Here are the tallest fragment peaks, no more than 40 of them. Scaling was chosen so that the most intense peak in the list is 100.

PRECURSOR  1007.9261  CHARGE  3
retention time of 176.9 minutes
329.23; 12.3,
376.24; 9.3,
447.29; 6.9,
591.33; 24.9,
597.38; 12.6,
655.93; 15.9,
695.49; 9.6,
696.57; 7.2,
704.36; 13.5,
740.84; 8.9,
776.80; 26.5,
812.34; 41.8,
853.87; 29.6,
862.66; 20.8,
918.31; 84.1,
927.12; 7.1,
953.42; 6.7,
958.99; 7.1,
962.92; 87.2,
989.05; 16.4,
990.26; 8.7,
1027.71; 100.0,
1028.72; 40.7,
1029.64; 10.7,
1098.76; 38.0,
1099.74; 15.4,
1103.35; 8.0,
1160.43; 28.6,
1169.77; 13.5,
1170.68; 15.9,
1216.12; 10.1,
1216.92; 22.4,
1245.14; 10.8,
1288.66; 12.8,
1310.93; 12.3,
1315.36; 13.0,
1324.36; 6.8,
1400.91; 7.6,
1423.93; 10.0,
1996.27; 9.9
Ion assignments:
376.24  y1 +K(+229.16)
447.29  y2 +A
591.33  y4 +GS
704.36  y5 +L
1027.71  y8 +PLL
1098.76  y9 +A
1169.77  y10 +A
329.23  b1 +(+229.16)-V
695.49  b5
1310.93  b12
655.93  b12^2
1423.93  b13 +L
740.84  b14^2 +G
776.80  b15^2 +A
812.34  b16^2 +A
862.66  b17^2 +T
927.12  b18^2 +E
962.92  b19^2 +A
1103.35  b22^2 +APL
1216.12  b24^2 +LL
1245.14  b25^2 +G
1288.66  b26^2 +S
918.31  b18-H2O^2
953.42  b19-H2O^2
989.05  b20-H2O^2
1028.72  y8 isotope
1099.74  y9 isotope
Likeliest peptide: (+229.16)-VPGLVSADGSVVLGAATEAAPLLLGSAK(+229.16), probable, 90%
Molecular formula: C130[13C]8H235N31[15N]2O41 | Calculated monoisotopic mass: 3020.7527 Da | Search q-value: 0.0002 | Protein's organism: Paratrimastix pyriformis | Measured neutral mass: 3020.756 Da | Stretches of unproven order: P2-V5, S6-V12, P21-L22

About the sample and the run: Organism of origin: Paratrimastix pyriformis. Conditions of this sample: material: cells; tmt channels: differential centrifugation subcellular fractions (LOPIT). Protease: trypsin. Instrument: Orbitrap Fusion, CID. Fragment tolerance: 0.5 m/z.